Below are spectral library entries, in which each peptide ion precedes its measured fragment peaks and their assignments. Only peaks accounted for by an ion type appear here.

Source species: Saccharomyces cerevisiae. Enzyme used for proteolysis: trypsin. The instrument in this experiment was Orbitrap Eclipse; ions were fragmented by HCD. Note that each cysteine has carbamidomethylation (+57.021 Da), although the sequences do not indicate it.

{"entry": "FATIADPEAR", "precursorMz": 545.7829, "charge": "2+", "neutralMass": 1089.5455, "mz_values": [120.081,175.120,191.119,219.114,246.157,268.167,286.178,302.151,320.162,415.236,455.227,472.253,587.280,658.317,771.401,872.449,943.486], "intensity_values": [41,25,27,25,13,4,5,20,16,4,5,100,17,67,24,34,9], "label": ["Imm-F","y1","a2","b2","y2","internal-ATI-H2O","internal-ATI","b3-H2O","b3","b4-H2O","y4-NH3","y4","y5","y6","y7","y8","y9"]}
Certainty: almost certain, 99%

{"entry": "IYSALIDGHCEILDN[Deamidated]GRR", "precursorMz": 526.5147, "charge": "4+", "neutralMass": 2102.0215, "mz_values": [157.134,159.077,175.119,185.129,194.625,201.123,223.109,229.120,233.093,249.160,251.103,252.138,272.161,277.156,304.130,322.140,388.242,424.205,443.211,481.555,485.259,503.270,519.248,519.584,556.944,567.274,580.622,609.634,635.801,655.308,655.809,664.313,712.823,721.827,769.363,769.861,778.369,825.908,834.911,870.430,913.942,914.447], "intensity_values": [10,8,30,8,27,10,13,6,13,77,8,25,28,19,23,8,26,6,14,12,33,30,15,17,21,15,11,14,12,11,11,72,14,100,14,17,86,8,32,20,10,13], "label": ["internal-AL-CO","internal-SA","y1","internal-AL","y3²⁺","internal-ID-CO","internal-YS-CO","internal-ID","internal-YS-H2O","a2","internal-YS","y4²⁺","internal-SAL","b2","internal-YSA-H2O","internal-YSA","y3","y10³⁺","y11³⁺","y12³⁺","y4-H2O","y4","y13³⁺","y13³⁺+i","y14³⁺","y9²⁺","y15³⁺","y16³⁺","y10²⁺","y11-H2O²⁺","y11-H2O²⁺+i","y11²⁺","y12-H2O²⁺","y12²⁺","y13-H2O²⁺","y13-NH3²⁺","y13²⁺","y14-H2O²⁺","y14²⁺","y15²⁺","y16²⁺","y16²⁺+i"]}
Certainty: almost certain, 99%